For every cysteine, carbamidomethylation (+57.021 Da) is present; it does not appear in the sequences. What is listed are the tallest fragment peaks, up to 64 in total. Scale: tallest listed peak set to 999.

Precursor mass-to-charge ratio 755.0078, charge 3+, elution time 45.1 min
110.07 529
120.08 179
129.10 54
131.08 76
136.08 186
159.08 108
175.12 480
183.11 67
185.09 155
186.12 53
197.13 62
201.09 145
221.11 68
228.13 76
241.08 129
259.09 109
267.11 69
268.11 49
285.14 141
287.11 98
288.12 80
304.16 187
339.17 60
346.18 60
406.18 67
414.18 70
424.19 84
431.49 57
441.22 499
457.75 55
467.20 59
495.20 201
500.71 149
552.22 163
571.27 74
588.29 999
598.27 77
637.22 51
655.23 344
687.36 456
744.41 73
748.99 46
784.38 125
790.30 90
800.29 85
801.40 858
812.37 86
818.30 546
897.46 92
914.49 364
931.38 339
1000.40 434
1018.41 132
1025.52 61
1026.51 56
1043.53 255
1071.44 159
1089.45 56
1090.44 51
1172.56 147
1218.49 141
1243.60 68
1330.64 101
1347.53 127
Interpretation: VMAHGCYLSAEELNVFHER selected as M+1 [90%]
Modified residues: only the fixed ones
Elemental formula: C98H148N28O30S2
Theoretical neutral mass: 2261.0358 Da
Cleavages seen: 11 of 18
Source protein: Guanine deaminase (GDA, Q9Y2T3)
Taxon: Homo sapiens
Precursor neutral mass: 2262.002 Da (M+1 peak)
Residues whose order the peaks leave open: V1-L8
Peak annotations:
ion	m/z
Imm-H	110.07
Imm-F	120.08
internal SA-CO	131.08
Imm-Y	136.08
internal SA	159.08
y1	175.12
internal AE	201.09
y3^2	221.11
internal LN	228.13
internal EE-H2O	241.08
internal EE	259.09
internal HE	267.11
internal FH	285.14
internal SAE	288.12
y2	304.16
internal FHE	414.18
y3-NH3	424.19
y3	441.22
y7^2	457.75
y4-NH3	571.27
y4	588.29
y5	687.36
y6	801.40
y7-NH3	897.46
y7	914.49
y8-H2O	1025.52
y8-NH3	1026.51
y8	1043.53
y9	1172.56
y10	1243.60
y11	1330.64

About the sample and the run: Origin (species): Homo sapiens. How were the ions fragmented? By HCD.